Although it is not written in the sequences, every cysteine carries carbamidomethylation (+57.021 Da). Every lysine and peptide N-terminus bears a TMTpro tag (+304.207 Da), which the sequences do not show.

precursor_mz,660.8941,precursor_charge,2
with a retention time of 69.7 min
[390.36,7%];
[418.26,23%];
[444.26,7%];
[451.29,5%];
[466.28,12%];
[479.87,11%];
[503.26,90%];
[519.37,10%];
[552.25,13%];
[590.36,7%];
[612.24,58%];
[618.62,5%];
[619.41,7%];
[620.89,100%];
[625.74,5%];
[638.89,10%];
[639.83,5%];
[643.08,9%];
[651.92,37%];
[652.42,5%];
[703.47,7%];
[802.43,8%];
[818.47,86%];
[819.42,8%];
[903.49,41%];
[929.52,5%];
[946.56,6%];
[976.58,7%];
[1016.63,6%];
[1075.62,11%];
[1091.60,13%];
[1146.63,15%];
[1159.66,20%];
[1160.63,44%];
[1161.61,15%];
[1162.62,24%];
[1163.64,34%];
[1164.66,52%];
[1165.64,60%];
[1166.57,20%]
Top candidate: LTALDSAVAR, probability 99%
Chemical formula: C51[13C]7H102N14[15N]2O18 | Error: +0.2 ppm | Cleavages seen: 8 of 9 | Protein: Penicillin amidase family protein (KY5_0496c, A0A291Q1Z8) | Protein's organism: Streptomyces formicae
Fragment ions: 390.36 -> a_1+; 418.26 -> b_1+; 503.26 -> y_5+; 519.37 -> b_2+; 590.36 -> b_3+; 651.92 -> p-H2O++; 703.47 -> b_4+; 802.43 -> y_8+; 818.47 -> b_5+; 819.42 -> b_5+ M+1; 903.49 -> y_9+; 976.58 -> b_7+; 1075.62 -> b_8+; 1146.63 -> b_9+

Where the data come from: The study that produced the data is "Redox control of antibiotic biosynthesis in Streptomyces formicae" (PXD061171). The material is from Streptomyces formicae. The sample: material: whole-cell biomass; medium: SFM agar; time: 5 days growth. Proteins were proteolysed with trypsin. Recorded with CID fragmentation (instrument: Orbitrap Eclipse). MS2 resolution: low (0.5 m/z tolerance).